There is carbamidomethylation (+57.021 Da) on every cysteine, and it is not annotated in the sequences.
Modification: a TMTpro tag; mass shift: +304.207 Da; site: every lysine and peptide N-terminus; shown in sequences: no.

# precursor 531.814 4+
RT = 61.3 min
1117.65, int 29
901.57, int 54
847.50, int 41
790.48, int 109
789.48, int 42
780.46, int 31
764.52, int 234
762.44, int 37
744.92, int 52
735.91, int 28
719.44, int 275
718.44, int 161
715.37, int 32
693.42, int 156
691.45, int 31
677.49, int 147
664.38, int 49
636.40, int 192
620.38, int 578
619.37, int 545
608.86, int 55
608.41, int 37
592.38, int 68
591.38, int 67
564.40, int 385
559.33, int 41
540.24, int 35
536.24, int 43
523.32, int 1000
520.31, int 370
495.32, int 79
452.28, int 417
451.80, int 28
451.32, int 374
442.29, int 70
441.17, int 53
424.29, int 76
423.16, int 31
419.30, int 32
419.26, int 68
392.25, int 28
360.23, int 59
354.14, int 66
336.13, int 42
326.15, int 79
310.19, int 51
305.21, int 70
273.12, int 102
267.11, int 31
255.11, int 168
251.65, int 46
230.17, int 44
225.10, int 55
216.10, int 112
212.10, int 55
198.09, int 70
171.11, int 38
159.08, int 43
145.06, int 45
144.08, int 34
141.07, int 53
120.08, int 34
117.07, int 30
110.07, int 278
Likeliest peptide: FAIGSQVSEHSIIK
Reliability: 0.99
Other possibilities: -
Theoretical neutral mass: 2123.2236 Da | Bond coverage: 12 of 13 | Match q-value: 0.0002 | Source protein: DNA replication licensing factor MCM5 (MCM5, P33992) | Residues: 683-696 | Protein's organism: Homo sapiens | Residues the ladder does not order: S8-E9
Matched peaks:
b2: 523.32
b1: 452.28
y2: 564.40
y1: 451.32
H immonium: 110.07
y4: 764.52
b3: 636.40
int(GSQ-H2O): 255.11
b4: 693.42
y3: 677.49
int(SQ): 216.10
int(GSQ): 273.12
a2: 495.32
a1: 424.29
tag ion: 305.21
int(SQ-H2O): 198.09
y5-H2O^2+: 442.29
int(SEH): 354.14
y8^2+: 608.86
int(HS): 225.10
y5: 901.57
int(SEHS): 441.17
y11^2+: 744.92
y9-NH3^2+: 664.38
int(GS): 145.06
int(SEH-H2O): 336.13
y7^2+: 559.33
int(IG): 171.11
a3: 608.41
b5-H2O: 762.44
F immonium: 120.08
b11-H2O^2+: 715.37
int(EH): 267.11
b5: 780.46
int(GS-CO): 117.07
y7: 1117.65
y11-H2O^2+: 735.91

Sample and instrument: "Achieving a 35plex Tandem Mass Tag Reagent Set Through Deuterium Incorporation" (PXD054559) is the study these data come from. The sample originates from Homo sapiens. Sample details: material: cells. Peptides were generated by digestion with trypsin. MS2 fragmentation method: HCD.